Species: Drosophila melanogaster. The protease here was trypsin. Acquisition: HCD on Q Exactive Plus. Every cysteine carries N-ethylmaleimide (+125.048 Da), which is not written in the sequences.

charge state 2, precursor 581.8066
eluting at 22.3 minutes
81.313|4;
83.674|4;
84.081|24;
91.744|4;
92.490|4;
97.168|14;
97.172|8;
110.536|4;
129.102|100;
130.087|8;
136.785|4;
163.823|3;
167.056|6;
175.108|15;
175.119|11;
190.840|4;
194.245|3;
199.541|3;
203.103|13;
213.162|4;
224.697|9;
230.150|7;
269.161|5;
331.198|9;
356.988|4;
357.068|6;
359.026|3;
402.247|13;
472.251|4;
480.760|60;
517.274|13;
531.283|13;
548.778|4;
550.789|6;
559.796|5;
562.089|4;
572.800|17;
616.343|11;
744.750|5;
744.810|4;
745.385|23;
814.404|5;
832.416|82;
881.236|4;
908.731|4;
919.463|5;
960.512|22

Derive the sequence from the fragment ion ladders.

For precursor m/z 581.8066 and charge 2+: neutral mass 1161.599 Da.

With water plus a proton (19.018) as the starting point, the y ladder from the C-terminus reads:
y1 175.119: +156.101 = R
y3 402.247: +227.128 = possibly A + R, or L/I + N, or Q + V (order not shown)
y4 517.274: +115.027 = D
y5 616.343: +99.069 = V
y6 745.385: +129.042 = E
y7 832.416: +87.031 = S
y8 960.512: +128.096 = K
From: last y ion; to: whole peptide (MH+); difference: 202.09 = possibly A + M, or T + T (order not shown)

In the b series, reading runs from the N-terminus and begins at a proton (1.007):
b2 203.103: +202.096 = possibly A + M, or T + T (order not shown)
b3 331.198: +128.095 = K

Together the steps give <gap 202.096>KSEVD<gap 227.128>R, with each open stretch written as its mass.

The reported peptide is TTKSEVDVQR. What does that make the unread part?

Gap 202.096 -> TT (202.095)
Gap 227.128 -> VQ (227.127)
The whole peptide comes to 1161.599 Da, against 1161.599 measured.

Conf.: almost certain, 99%
Ions assigned: 175.119 y(1), 402.247 y(3), 517.274 y(4), 616.343 y(5), 745.385 y(6), 832.416 y(7), 960.512 y(8), 480.760 y(8)^2+, 531.283 y(9)^2+, 203.103 b(2), 331.198 b(3), 814.404 y(7)-H2O, 472.251 y(8)-NH3^2+, 175.108 a(2), 572.800 prec-H2O^2+, 230.150 internal TK, 84.081 Imm-K-NH3